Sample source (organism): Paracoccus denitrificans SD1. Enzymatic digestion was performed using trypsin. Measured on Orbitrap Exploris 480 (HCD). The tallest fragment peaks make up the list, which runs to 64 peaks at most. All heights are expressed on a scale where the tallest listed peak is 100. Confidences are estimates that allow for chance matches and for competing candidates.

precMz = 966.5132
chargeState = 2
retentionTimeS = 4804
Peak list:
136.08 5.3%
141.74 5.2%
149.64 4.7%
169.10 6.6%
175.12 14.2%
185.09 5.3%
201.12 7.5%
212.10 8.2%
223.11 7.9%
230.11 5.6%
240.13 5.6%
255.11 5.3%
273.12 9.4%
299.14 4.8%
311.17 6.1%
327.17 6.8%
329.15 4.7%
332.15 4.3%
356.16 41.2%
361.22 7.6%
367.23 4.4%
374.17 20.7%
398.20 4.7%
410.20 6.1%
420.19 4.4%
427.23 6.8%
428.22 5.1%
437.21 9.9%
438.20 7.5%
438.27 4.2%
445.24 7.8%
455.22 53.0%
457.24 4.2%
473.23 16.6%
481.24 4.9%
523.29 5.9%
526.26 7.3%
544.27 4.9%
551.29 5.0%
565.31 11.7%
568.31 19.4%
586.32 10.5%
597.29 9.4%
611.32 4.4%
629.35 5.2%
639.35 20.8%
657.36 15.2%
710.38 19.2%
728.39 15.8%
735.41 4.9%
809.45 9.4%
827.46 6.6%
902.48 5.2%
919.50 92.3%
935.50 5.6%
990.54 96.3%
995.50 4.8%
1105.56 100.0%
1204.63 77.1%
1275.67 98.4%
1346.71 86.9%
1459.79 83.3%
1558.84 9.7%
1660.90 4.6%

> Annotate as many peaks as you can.
175.12 y1+ | 361.22 y3+ | 565.31 y5+ | 735.41 y7+ | 919.50 y9+ | 990.54 y10+ | 1105.56 y11+ | 1204.63 y12+ | 1275.67 y13+ | 1346.71 y14+ | 1459.79 y15+ | 273.12 b3+ | 374.17 b4+ | 473.23 b5+ | 586.32 b6+ | 657.36 b7+ | 728.39 b8+ | 827.46 b9+ | 902.48 y9-NH3+ | 255.11 b3-H2O+ | 356.16 b4-H2O+ | 455.22 b5-H2O+ | 568.31 b6-H2O+ | 639.35 b7-H2O+ | 710.38 b8-H2O+ | 809.45 b9-H2O+ | 169.10 internal AP | 185.09 internal PS | 201.12 internal TV | 212.10 internal QT-H2O | 230.11 internal QT

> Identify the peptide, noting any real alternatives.
* GSQTVLAAVDAPSGLGFSVR | 0.99

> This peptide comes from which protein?
Regulatory protein, IclR (Pden_0188, A1AYG0), residues 132 to 151.

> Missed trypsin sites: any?
No.

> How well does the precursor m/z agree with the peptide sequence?
The mass error is +0.3 ppm, as the calculated m/z is 966.5129.

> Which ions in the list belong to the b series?
b3, b4, b5, b6, b7, b8 and b9.